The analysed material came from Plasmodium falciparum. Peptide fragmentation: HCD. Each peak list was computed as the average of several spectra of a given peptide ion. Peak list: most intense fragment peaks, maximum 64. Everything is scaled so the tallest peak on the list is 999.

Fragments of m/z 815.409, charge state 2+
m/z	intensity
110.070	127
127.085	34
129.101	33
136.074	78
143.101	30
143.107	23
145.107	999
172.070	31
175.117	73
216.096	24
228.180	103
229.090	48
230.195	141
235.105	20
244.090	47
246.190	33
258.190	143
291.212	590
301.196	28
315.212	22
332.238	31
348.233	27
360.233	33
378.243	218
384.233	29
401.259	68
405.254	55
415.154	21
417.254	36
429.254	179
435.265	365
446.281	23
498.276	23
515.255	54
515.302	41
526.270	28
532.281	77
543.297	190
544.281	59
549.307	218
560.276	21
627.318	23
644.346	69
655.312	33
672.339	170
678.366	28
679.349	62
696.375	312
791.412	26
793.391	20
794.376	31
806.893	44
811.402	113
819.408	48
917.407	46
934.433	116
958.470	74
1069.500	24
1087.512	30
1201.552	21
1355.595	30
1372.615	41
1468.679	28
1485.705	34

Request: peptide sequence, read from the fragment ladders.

Precursor neutral mass is 1628.803 Da (m/z 815.409, charge state 2+).

With water plus a proton (19.018) as the starting point, the y ladder from the C-terminus reads:
y1 291.212: +272.194 = K(+144.10)
y2 378.243: +87.031 = S
y3 435.265: +57.022 = G
y4 549.307: +114.042 = N
y5 696.375: +147.068 = F
y6 811.402: +115.027 = D
y7 958.470: +147.068 = F
y8 1087.512: +129.042 = E
y9 1201.552: +114.040 = N
y11 1372.615: +171.063 = a gap (could be G + N, in either order)
Last y ion to whole peptide (MH+): 257.20 = L/I with the terminal +144.10

Beginning at a proton (1.007), read the b ions from the N-terminus:
b1 258.190: +257.183 = L/I with the terminal +144.10
b2 315.212: +57.022 = G
b3 429.254: +114.042 = N
b4 543.297: +114.043 = N
b5 672.339: +129.042 = E
b6 819.408: +147.069 = F
b7 934.433: +115.025 = D

The matched sequence, (itraq4)-IGNNEFDFNGSK(itraq4), has a theoretical mass of 1628.804 Da. Caveat: nothing in these steps tells L from I.

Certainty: firm, 99%
Matched peaks: y1 = 291.212, y2 = 378.243, y3 = 435.265, y4 = 549.307, y5 = 696.375, y6 = 811.402, y7 = 958.470, y8 = 1087.512, y9 = 1201.552, y11 = 1372.615, b1 = 258.190, b2 = 315.212, b3 = 429.254, b4 = 543.297, b5 = 672.339, b6 = 819.408, b7 = 934.433, y2-H2O = 360.233, y3-H2O = 417.254, y4-NH3 = 532.281, y5-H2O = 678.366, y5-NH3 = 679.349, y6-H2O = 793.391, y6-NH3 = 794.376, y8-H2O = 1069.500, y11-NH3 = 1355.595, b4-NH3 = 526.270, b5-NH3 = 655.312, b7-NH3 = 917.407, a1 = 230.195, a3 = 401.259, a4 = 515.302, a5 = 644.346, a6 = 791.412, parent-NH3²⁺ = 806.893, int(GN) = 172.070, int(NE-CO) = 216.096, int(NN) = 229.090, int(NE) = 244.090, int(GNNE) = 415.154, tag ion = 145.107